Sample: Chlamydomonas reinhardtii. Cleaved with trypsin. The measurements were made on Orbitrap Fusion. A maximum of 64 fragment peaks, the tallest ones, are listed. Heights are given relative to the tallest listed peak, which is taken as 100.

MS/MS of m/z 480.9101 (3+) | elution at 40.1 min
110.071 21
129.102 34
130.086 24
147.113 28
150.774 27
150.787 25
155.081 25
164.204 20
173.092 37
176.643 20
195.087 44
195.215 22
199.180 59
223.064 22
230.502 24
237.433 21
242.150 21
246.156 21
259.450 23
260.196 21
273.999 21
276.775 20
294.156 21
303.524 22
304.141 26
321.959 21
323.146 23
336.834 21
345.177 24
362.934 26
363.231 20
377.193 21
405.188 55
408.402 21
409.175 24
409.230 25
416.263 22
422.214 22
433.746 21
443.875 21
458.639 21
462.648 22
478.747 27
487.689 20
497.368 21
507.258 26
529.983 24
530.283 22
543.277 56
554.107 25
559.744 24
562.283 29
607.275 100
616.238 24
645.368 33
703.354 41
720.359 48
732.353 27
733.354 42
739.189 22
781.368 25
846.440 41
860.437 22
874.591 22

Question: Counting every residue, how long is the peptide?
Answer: 13 amino acid residues.

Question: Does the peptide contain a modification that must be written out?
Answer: Yes, this peptide carries oxidation on M11.

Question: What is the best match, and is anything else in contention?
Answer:
* EAVQGHVLPTM[+15.9949]DK	99%

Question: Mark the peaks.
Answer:
* 607.275 = y5+
* 543.277 = y5-CH4SO+
* 720.359 = y6+
* 703.354 = b7-H2O+
* 173.092 = a2+
* 129.102 = y1-H2O+
* 562.283 = y10-H2O++
* 147.113 = y1+
* 478.747 = y8++
* 304.141 = y5++
* 507.258 = y9++
* 409.175 = y3+
* 130.086 = y1-NH3+
* 345.177 = y3-CH4SO+
* 323.146 = internal-QGH
* 422.214 = internal-VQGH
* 294.156 = internal-GHV
* 110.071 = imm H

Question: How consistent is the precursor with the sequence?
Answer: The calculated m/z is 480.9099, so the error is +0.4 ppm.

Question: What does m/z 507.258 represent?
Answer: Identity of m/z 507.258: y9++ - the last 9 residues (GHVLPTMDK), charge 2+.